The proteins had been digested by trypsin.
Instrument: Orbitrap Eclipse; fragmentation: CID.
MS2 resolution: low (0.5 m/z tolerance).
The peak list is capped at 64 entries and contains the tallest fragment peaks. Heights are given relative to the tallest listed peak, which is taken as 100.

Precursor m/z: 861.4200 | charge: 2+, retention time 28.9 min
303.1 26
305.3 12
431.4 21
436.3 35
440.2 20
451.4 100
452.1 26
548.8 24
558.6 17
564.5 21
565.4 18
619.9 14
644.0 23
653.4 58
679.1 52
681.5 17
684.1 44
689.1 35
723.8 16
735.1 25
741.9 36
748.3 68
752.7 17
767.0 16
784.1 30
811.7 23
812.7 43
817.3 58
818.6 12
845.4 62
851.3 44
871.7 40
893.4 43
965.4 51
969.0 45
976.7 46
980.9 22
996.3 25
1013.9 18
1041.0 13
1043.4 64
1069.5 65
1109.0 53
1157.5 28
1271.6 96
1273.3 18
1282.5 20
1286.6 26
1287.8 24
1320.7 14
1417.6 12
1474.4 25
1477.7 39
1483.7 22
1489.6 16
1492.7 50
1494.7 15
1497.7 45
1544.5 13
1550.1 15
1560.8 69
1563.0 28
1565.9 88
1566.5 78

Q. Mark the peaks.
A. 451.4 (y(1)); 653.4 (y(3)); 871.7 (y(5)); 1043.4 (y(7)); 1157.5 (y(8)); 1286.6 (y(9)); 644.0 (y(9)++); 436.3 (b(1)); 851.3 (b(5)); 1069.5 (b(7)); 1271.6 (b(9))

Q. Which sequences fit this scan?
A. (tmtpro)-MENGDSMSDK(tmtpro), near certain

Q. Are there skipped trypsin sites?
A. None present.